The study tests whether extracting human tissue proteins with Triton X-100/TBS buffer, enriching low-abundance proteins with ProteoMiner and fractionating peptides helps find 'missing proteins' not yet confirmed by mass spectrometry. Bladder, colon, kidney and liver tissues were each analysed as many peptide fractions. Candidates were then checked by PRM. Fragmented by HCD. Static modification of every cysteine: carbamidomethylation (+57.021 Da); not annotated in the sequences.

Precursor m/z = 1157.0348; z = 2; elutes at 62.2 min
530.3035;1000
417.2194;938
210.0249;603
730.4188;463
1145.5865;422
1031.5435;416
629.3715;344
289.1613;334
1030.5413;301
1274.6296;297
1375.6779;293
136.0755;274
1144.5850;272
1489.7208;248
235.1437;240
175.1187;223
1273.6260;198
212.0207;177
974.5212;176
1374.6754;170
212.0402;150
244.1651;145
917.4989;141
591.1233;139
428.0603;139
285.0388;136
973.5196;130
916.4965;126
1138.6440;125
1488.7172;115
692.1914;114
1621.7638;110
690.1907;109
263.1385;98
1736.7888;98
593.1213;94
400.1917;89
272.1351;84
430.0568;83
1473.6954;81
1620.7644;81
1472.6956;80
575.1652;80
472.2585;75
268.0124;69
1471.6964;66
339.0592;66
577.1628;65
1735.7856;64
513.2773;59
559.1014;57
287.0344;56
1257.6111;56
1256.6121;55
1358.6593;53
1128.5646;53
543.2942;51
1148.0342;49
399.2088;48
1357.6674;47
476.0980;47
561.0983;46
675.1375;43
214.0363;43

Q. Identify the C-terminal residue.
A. Arginine (R)

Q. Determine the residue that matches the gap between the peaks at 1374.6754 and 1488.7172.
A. Spacing 114.0418 -> asparagine (N), residue mass 114.0429.

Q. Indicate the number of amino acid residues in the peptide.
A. The peptide has 19 residues.

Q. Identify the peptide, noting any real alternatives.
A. RVYCDMNTENGGWTVIQNR [near certain, 99%]

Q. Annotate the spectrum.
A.
| m/z | ion |
|---|---|
| 530.3035 | y(4) |
| 417.2194 | y(3) |
| 730.4188 | y(6) |
| 629.3715 | y(5) |
| 289.1613 | y(2) |
| 1030.5413 | y(9) |
| 1274.6296 | y(11) isotope |
| 136.0755 | Y immonium |
| 1144.5850 | y(10) |
| 235.1437 | int. VY-28 |
| 175.1187 | y(1) |
| 1273.6260 | y(11) |
| 1374.6754 | y(12) |
| 917.4989 | y(7) isotope |
| 973.5196 | y(8) |
| 916.4965 | y(7) |
| 1488.7172 | y(13) |
| 263.1385 | int. VY |
| 400.1917 | y(3)-17 |
| 272.1351 | y(2)-17 |
| 1473.6954 | y(13)-17 2nd isotope |
| 1472.6956 | y(13)-17 isotope |
| 1471.6964 | y(13)-17 |
| 513.2773 | y(4)-17 |
| 399.2088 | y(3)-18 |

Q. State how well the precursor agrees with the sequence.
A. Using the theoretical m/z of 1157.0286, one obtains an error of +5.4 ppm.